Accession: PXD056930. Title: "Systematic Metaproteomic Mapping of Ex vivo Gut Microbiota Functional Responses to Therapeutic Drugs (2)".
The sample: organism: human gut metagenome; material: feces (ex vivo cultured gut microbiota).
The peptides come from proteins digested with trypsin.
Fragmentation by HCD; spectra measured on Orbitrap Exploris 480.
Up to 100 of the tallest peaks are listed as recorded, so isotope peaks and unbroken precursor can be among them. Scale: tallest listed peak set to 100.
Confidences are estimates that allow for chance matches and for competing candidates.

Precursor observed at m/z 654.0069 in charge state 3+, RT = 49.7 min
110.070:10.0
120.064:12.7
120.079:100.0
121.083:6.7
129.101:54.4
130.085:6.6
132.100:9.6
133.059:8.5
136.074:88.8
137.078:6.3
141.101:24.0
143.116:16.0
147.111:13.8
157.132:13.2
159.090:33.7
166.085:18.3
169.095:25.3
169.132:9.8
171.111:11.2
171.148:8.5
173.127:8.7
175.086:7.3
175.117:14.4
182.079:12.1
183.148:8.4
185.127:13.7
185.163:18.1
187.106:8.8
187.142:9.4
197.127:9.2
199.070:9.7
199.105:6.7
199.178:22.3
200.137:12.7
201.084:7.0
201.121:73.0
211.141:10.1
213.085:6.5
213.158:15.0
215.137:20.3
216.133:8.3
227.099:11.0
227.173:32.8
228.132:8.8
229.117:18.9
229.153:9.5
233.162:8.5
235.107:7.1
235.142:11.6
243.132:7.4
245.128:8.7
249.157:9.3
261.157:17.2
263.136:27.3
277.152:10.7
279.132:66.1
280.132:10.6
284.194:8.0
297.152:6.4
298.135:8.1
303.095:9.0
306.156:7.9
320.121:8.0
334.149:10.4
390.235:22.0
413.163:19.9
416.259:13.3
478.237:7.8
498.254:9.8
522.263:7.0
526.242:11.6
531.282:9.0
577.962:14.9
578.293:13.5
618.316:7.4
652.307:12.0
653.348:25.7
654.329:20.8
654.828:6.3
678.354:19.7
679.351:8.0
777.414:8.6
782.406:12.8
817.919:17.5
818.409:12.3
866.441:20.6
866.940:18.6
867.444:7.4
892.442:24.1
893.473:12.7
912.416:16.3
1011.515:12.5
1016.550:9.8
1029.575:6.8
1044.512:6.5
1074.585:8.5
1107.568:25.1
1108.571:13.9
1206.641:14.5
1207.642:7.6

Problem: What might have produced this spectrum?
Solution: DIPAEDIVSKDVFDAAVR
Confidence: 99%
Competing matches: none in contention

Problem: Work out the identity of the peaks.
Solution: imm. F = 120.079, a2 = 201.121, y10 = 1107.568, y8 = 892.442, y16++ = 866.441, int(PAED) = 413.163, y6 = 678.354, b2 = 229.117, y16++ 13C = 866.940, y15++ = 817.919, y16+++ = 577.962, y11 = 1206.641, y1 = 175.117, y10 13C = 1108.571, y16+++ 13C = 578.293, y4 = 416.259, y14++ = 782.406, b5 = 526.242, a5 = 498.254, y5 = 531.282, y7 = 777.414, int(PAE) = 298.135, y6 13C = 679.351, y11 13C = 1207.642, y16++ 13C2 = 867.444, imm. F 13C = 121.083